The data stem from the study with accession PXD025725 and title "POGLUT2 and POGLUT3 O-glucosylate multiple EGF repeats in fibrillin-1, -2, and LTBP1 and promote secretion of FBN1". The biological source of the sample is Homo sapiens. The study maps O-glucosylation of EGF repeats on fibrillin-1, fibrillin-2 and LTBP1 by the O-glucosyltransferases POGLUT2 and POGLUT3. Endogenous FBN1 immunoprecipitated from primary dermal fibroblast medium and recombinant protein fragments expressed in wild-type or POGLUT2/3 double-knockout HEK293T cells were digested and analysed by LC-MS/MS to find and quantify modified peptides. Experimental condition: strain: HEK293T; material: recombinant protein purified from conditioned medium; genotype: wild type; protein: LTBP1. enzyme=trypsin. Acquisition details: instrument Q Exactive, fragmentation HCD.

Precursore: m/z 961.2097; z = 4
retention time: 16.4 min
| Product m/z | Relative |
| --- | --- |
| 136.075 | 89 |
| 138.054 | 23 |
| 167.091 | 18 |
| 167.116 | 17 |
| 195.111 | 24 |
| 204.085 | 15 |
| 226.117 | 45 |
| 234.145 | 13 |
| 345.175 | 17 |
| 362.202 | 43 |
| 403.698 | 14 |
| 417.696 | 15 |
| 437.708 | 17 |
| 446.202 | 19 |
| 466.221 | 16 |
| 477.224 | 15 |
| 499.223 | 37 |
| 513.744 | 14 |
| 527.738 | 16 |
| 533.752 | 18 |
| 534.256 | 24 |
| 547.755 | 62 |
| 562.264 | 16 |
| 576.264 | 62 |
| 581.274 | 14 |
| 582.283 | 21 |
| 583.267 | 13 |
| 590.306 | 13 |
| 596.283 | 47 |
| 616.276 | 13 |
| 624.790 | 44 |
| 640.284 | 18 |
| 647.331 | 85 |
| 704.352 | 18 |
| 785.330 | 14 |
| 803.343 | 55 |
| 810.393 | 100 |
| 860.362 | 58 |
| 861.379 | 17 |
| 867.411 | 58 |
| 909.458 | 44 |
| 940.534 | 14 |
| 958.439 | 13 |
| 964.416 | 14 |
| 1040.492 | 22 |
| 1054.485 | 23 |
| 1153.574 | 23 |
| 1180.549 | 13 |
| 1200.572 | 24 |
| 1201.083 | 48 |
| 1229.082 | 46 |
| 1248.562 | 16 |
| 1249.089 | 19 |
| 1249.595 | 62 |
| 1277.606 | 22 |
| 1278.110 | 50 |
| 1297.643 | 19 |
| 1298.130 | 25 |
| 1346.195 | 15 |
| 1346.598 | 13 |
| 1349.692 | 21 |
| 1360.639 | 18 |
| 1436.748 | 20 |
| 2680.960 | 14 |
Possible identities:
- YGPQYGHPPPPPPPPEYGPH[Carbamidomethyl]ADSPVLMVYGLDQSK (45%)
- YGPQYGHPPPPPPPPE[Carbamidomethyl]YGPHADSPVLMVYGLDQSK (10%)
- YGPQYGHPPPPPPPPEYGPHAD[Carbamidomethyl]SPVLMVYGLDQSK (5%)
Same sequence; the site is what is uncertain.
Observed mass: 3840.810 Da
Annotation (best match): 136.075 [immonium Y] | 167.116 [int. PP-28] | 195.111 [int. PP] | 226.117 [int. PQ] | 234.145 [y2] | 345.175 [y3-17] | 362.202 [y3] | 446.202 [b4] | 477.224 [y4] | 499.223 [b9^2] | 547.755 [b10^2] | 590.306 [y5] | 596.283 [b11^2] | 647.331 [y6] | 785.330 [b7-18] | 803.343 [b7] | 810.393 [y7] | 909.458 [y8] | 1040.492 [y9] | 1153.574 [y10] | 1180.549 [y21^2] | 1229.082 [y22^2] | 1277.606 [y23^2] | 1278.110 [y23^2 13C] | 1349.692 [y12] | 1436.748 [y13]